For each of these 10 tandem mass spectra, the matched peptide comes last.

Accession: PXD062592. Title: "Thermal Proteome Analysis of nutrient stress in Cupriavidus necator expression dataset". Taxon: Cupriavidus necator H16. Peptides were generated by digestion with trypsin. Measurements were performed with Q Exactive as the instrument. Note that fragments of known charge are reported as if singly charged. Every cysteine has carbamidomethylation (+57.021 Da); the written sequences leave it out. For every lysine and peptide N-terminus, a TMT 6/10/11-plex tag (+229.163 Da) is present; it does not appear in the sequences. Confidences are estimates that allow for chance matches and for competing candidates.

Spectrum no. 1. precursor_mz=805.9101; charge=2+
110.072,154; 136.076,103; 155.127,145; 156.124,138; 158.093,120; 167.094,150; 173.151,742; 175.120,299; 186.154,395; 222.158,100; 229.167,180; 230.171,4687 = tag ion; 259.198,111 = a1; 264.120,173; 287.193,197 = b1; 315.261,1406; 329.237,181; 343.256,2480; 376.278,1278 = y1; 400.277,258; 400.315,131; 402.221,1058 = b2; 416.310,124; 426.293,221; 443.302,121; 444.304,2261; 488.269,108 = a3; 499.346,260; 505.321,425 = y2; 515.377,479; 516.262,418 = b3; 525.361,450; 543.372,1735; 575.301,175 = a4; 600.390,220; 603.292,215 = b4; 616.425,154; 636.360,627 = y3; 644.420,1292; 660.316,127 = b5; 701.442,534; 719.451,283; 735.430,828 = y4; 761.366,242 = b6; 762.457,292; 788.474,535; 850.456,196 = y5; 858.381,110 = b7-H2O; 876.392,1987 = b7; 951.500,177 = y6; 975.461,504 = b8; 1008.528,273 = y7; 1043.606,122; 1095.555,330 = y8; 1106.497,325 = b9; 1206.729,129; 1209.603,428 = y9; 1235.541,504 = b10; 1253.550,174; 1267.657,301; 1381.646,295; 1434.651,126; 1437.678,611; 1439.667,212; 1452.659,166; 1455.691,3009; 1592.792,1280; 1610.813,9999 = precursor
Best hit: GDNSGTDVMEK
Match confidence: confident, 99%
Error: +2.1 ppm
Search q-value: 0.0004
Source protein: ABC-type transporter, periplasmic component: SulT family (H16_A1019, Q0KCW0)
Order taken from the database: none

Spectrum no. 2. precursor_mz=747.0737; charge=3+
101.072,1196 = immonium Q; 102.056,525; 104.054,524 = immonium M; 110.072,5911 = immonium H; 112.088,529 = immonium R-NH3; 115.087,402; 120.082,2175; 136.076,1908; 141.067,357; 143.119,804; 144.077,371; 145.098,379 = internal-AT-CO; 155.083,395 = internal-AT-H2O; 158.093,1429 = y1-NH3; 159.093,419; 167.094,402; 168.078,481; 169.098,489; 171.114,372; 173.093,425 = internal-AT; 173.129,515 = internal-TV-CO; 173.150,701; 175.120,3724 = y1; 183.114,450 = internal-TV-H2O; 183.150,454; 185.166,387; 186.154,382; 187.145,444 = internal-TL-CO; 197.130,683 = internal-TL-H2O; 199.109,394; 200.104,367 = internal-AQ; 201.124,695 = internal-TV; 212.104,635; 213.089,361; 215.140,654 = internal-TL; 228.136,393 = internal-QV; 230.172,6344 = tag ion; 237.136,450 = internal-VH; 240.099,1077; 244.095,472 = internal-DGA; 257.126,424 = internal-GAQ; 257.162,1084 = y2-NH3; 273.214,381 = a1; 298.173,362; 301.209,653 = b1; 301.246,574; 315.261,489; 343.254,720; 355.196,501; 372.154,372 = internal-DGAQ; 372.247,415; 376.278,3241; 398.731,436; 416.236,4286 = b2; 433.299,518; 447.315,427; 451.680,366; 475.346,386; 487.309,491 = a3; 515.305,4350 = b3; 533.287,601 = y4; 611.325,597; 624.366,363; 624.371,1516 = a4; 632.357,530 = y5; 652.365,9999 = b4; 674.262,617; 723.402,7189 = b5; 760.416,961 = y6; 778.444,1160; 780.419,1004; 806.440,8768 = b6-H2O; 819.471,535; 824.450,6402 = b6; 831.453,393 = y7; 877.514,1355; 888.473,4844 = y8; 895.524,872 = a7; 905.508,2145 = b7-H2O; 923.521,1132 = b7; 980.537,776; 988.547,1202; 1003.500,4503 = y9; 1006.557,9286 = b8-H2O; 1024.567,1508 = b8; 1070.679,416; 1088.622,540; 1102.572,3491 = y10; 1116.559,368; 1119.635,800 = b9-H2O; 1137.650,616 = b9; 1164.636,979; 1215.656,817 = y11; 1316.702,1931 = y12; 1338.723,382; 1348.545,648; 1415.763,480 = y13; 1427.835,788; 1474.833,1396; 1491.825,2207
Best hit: ADVHATVTLVDGAQVMQVR
Match confidence: confident, 99%
Error: -0.0 ppm
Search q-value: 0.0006
Source protein: UDP-N-acetylmuramoyl-tripeptide--D-alanyl-D-alanine ligase (murF, Q0K6M0)
Order taken from the database: M16-V18

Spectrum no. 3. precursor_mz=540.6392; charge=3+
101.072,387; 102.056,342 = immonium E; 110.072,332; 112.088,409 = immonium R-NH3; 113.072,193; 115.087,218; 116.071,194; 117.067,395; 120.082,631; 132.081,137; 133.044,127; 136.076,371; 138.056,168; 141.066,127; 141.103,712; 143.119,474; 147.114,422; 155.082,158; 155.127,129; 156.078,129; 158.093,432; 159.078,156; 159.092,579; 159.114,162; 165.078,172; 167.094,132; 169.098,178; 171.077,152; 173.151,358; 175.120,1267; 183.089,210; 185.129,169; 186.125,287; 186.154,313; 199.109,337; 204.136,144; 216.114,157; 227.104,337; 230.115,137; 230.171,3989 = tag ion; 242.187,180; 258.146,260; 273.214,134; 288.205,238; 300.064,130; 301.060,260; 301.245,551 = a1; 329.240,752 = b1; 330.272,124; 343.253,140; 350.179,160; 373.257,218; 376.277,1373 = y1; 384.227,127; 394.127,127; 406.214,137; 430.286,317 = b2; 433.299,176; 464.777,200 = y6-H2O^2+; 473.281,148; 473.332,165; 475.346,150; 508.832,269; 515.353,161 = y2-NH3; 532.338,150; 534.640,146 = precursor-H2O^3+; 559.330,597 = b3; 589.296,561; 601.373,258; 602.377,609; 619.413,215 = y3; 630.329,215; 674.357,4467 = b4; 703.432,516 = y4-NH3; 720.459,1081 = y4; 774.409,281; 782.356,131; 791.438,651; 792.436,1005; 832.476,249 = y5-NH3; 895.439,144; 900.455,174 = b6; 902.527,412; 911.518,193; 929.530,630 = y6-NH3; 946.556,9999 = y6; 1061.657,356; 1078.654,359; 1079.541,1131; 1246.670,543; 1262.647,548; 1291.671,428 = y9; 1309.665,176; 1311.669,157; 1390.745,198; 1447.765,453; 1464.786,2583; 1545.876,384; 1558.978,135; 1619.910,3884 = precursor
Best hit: VTEDPETSRK
Match confidence: confident, 99%
Error: +1.6 ppm
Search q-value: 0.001
Source protein: ATP phosphoribosyltransferase (hisG, Q0K686)
Order taken from the database: P5-E6, S8-R9

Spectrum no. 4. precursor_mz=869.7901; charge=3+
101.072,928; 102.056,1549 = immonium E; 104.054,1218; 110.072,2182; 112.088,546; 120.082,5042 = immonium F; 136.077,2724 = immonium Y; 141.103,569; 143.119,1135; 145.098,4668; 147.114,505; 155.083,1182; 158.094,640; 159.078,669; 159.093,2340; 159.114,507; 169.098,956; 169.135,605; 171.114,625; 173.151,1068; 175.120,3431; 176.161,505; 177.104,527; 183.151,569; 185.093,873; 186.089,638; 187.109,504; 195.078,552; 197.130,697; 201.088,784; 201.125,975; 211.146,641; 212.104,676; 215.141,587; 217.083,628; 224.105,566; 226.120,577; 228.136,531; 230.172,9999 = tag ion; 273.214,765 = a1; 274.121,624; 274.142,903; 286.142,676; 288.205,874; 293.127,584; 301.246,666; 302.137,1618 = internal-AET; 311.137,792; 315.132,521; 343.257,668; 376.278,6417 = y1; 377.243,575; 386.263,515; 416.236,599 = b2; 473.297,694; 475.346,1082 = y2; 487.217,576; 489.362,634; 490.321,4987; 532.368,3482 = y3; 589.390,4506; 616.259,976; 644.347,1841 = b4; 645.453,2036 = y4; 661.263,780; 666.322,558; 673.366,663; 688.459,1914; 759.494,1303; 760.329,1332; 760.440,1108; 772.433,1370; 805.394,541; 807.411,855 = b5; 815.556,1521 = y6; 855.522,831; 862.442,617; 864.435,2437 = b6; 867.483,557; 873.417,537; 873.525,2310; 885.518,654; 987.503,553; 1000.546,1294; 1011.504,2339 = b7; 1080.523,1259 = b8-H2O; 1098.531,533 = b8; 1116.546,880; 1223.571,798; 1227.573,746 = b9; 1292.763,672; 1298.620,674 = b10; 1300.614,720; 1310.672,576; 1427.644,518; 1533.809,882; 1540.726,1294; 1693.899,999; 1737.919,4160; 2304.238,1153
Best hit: ADIDYGFSEAETTYGIIGVK
Match confidence: confident, 99%
Error: -1.4 ppm
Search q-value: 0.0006
Source protein: Small ribosomal subunit protein uS3 (rpsC, Q0K625)
Order taken from the database: A1-D2, I3-D4, E11-Y14, G15-I16

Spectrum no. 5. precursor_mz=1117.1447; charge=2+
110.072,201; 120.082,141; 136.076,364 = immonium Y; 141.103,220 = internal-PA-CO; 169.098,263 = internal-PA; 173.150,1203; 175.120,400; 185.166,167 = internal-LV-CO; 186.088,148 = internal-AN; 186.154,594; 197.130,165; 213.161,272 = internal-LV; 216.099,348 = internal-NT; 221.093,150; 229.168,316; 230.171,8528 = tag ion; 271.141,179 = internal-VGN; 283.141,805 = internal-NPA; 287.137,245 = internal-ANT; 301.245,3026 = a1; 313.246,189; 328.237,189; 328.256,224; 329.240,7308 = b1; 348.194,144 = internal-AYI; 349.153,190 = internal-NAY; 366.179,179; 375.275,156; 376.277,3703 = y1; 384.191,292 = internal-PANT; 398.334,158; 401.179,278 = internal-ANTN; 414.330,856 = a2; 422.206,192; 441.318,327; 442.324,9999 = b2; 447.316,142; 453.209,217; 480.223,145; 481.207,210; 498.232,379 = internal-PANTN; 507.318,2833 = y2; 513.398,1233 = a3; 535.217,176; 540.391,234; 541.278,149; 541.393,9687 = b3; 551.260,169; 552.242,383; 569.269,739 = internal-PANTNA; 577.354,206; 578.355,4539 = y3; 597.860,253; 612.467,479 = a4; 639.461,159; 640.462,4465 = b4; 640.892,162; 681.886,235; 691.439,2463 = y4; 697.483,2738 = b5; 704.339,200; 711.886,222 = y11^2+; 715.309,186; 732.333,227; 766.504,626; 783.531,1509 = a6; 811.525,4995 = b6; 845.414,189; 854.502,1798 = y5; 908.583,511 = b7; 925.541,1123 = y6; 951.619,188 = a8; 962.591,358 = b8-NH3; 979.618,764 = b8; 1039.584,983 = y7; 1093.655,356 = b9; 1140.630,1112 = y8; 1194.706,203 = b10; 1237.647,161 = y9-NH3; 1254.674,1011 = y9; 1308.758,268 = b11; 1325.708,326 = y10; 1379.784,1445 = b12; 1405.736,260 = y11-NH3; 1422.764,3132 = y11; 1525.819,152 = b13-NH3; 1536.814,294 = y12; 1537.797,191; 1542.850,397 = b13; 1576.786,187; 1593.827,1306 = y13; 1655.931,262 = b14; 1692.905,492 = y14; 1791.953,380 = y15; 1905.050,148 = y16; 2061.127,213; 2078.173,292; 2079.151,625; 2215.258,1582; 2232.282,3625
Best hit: VLVVGNPANTNAYIAMK
Match confidence: confident, 99%
Error: +1.9 ppm
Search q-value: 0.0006
Source protein: Malate dehydrogenase (mdh, Q0K8F5)
Order taken from the database: none

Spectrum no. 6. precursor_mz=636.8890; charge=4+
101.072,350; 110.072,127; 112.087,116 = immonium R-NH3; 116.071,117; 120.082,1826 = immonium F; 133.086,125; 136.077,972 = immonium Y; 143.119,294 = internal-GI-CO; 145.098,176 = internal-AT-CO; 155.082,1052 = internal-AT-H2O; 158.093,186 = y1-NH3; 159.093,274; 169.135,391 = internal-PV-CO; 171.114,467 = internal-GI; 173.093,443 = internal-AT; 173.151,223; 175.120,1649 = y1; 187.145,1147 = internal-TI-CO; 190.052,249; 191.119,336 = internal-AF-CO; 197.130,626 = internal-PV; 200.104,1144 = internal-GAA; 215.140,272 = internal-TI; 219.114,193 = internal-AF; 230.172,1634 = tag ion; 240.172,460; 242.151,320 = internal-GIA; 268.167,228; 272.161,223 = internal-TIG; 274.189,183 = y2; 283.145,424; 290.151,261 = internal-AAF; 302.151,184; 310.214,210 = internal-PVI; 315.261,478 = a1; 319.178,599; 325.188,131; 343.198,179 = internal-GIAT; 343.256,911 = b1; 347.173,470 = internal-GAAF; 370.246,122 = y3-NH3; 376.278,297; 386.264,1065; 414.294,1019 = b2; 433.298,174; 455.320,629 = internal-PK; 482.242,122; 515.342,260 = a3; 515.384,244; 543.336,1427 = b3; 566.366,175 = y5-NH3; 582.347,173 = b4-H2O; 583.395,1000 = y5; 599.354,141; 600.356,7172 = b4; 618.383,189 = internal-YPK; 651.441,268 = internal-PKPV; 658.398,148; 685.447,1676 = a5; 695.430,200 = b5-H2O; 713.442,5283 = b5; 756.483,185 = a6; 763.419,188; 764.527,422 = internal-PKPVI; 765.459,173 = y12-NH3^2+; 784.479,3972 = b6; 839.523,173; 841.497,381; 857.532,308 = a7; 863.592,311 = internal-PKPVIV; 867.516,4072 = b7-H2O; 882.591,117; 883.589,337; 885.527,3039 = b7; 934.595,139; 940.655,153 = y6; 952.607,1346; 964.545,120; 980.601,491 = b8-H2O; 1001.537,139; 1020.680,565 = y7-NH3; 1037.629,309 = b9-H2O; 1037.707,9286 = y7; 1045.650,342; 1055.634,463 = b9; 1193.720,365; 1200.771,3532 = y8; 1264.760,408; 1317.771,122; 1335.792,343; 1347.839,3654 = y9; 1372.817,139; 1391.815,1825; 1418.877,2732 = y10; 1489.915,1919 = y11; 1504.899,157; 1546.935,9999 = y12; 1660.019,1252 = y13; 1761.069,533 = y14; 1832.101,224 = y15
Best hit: LAEGIATIGAAFYPKPVIVR
Match confidence: confident, 99%
Error: +0.9 ppm
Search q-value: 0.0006
Source protein: Phosphoenolpyruvate synthase (ppsA, Q0KA33)
Order taken from the database: P16-I18

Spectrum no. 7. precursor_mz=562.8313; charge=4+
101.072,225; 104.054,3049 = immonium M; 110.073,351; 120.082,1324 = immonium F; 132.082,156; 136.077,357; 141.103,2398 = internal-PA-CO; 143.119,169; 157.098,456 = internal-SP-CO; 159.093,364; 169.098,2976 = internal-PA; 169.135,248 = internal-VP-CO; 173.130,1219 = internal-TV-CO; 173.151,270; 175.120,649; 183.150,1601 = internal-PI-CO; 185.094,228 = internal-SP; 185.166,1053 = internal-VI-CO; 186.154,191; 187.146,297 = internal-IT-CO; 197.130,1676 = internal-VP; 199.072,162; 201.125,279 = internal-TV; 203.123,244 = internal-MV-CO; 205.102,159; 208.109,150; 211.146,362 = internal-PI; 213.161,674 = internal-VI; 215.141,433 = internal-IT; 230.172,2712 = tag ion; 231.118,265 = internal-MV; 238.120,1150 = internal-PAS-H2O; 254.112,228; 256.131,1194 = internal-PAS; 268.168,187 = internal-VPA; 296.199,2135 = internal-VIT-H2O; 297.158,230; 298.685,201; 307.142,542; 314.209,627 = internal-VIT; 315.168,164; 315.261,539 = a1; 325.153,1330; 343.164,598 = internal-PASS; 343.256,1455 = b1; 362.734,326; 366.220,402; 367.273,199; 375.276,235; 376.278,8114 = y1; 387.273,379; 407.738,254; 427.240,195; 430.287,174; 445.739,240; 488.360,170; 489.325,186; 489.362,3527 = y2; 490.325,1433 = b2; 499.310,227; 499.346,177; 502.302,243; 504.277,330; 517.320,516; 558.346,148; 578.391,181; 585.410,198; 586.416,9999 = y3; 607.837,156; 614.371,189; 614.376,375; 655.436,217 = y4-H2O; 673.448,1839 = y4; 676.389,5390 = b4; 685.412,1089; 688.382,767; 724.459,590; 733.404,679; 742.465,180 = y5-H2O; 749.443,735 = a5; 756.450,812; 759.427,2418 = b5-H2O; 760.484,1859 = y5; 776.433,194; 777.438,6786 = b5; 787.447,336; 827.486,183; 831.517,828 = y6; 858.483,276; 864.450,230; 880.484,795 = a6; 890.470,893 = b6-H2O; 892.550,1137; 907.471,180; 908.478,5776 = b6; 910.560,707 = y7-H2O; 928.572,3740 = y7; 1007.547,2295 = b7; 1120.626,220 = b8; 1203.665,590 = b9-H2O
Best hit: LFADTMVITVPASSPIK
Match confidence: confident, 99%
Error: +0.3 ppm
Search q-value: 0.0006
Source protein: Probable extra-cytoplasmic solute receptor,putative component of transport system, tripartite tricarboxylate transport (TTT) family (H16_A3718, Q0K5E7)
Order taken from the database: A3-D4, T9-V10

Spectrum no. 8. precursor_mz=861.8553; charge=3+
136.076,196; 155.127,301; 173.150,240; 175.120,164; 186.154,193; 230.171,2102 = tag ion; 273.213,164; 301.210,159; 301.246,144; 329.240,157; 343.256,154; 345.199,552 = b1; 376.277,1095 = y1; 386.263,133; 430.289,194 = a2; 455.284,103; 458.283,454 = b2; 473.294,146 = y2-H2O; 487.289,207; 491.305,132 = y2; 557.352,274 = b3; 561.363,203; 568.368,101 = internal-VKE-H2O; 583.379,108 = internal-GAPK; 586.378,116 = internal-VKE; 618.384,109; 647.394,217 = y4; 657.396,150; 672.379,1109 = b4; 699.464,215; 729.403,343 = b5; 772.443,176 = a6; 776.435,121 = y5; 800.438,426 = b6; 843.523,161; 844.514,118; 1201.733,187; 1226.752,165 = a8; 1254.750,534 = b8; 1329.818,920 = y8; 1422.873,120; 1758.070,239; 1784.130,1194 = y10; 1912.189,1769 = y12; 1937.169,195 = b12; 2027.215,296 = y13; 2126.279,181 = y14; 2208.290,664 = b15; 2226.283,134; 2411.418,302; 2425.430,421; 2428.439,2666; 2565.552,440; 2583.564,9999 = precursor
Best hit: DLVDGAPKPVKEGVDK
Match confidence: confident, 99%
Error: -0.5 ppm
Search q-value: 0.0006
Source protein: Large ribosomal subunit protein bL12 (rplL, Q0K605)
Order taken from the database: P7-K8, P9-K11, G13-V14

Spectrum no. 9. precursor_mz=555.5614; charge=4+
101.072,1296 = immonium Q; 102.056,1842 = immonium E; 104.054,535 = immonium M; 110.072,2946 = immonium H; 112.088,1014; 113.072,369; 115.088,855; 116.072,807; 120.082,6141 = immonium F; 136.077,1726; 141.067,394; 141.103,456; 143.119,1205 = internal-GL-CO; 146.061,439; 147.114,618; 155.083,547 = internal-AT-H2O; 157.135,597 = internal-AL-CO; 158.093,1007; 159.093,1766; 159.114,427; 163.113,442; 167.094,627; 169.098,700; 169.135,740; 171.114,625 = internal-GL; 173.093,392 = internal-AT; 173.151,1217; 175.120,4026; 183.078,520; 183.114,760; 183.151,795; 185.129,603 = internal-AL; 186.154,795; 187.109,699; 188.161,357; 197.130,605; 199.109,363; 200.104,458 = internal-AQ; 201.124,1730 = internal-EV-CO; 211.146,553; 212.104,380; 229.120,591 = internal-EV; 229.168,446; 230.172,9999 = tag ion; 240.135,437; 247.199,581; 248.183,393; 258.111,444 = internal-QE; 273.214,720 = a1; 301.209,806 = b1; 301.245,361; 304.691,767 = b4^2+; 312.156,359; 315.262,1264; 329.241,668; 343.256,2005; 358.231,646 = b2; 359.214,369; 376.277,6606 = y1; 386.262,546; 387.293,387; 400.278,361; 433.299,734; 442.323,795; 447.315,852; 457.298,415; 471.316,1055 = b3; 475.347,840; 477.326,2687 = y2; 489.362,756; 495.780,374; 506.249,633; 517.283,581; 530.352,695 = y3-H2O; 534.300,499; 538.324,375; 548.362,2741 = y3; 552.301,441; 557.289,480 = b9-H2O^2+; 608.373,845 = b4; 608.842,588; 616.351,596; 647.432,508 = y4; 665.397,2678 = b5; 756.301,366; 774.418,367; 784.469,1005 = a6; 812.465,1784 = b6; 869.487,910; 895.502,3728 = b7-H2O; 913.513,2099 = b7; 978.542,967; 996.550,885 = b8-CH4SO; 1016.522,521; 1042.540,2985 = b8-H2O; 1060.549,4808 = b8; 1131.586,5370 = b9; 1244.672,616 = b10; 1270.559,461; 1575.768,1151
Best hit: AGLHGFTM(ox)ALAQEVATK
Match confidence: confident, 99%
Error: -0.9 ppm
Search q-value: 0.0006
Source protein: Acetoacetyl-CoA reductase (phaB, P14697)
Order taken from the database: A11-E13

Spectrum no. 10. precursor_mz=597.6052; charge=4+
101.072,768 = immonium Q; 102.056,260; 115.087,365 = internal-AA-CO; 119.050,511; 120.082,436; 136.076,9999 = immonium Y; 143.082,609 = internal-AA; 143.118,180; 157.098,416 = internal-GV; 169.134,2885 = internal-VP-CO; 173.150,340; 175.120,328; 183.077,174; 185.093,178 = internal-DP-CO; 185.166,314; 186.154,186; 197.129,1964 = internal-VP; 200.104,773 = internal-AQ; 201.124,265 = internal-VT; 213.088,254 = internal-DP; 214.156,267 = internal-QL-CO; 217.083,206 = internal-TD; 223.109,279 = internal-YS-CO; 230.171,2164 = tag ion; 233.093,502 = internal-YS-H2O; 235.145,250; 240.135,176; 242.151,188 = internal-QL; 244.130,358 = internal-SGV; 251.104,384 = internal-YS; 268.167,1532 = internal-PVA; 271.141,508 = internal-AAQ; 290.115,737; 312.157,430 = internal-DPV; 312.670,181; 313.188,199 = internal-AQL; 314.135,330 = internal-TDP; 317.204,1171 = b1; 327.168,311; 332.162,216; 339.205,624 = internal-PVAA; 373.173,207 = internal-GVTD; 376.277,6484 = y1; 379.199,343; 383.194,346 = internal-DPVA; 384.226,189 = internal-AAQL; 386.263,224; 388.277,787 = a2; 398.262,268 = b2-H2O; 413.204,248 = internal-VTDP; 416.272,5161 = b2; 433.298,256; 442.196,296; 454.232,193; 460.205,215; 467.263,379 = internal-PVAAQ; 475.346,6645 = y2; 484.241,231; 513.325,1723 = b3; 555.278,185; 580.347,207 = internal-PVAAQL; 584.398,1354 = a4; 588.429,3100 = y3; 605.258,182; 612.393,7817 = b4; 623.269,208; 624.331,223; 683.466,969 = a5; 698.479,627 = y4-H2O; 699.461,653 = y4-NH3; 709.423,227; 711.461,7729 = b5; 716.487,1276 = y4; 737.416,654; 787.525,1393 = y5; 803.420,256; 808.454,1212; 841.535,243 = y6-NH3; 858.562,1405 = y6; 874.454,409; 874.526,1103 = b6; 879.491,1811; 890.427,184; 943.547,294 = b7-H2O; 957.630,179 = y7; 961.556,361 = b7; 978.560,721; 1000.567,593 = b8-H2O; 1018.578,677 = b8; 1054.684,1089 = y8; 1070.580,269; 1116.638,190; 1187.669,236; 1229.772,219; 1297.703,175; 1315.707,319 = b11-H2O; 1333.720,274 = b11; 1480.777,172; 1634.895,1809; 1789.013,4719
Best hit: SVPVVYSGVTDPVAAQLVK
Match confidence: confident, 99%
Error: +1.7 ppm
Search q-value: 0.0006
Source protein: ABC transporter substrate-binding protein (H16_A1399, Q0KBT6)
Order taken from the database: V9-D11